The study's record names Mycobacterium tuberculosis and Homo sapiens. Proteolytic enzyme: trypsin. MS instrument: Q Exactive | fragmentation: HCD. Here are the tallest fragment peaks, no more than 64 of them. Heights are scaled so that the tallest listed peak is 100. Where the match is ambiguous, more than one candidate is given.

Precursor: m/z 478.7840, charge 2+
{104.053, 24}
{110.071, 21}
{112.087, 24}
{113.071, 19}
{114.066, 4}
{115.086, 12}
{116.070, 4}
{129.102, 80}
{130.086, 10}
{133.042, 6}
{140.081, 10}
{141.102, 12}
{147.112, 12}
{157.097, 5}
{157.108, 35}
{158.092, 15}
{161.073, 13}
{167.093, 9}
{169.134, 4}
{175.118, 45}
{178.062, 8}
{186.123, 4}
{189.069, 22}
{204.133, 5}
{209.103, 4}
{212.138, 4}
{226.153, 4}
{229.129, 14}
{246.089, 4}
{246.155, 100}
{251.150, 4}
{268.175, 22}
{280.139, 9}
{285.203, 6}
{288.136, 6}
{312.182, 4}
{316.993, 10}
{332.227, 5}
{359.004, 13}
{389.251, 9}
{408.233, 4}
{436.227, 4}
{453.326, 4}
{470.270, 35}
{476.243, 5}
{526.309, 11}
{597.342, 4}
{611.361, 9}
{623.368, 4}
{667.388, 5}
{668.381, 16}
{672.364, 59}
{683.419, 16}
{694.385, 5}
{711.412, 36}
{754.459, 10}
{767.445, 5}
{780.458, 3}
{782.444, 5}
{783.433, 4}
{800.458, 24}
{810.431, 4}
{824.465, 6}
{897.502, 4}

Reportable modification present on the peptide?
Modifications to report: none.

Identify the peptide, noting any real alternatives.
RKPVTEAR
P(correct): 0.99
Runners-up: none

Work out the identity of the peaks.
175.118  y1
246.155  y2
476.243  y4
672.364  y6
800.458  y7
285.203  b2
711.412  b6
782.444  b7
157.108  y1-H2O
158.092  y1-NH3
229.129  y2-NH3
783.433  y7-NH3
268.175  b2-NH3
694.385  b6-NH3
683.419  a6
470.270  parent-NH3²⁺
226.153  KP internal
112.087  imm. R-NH3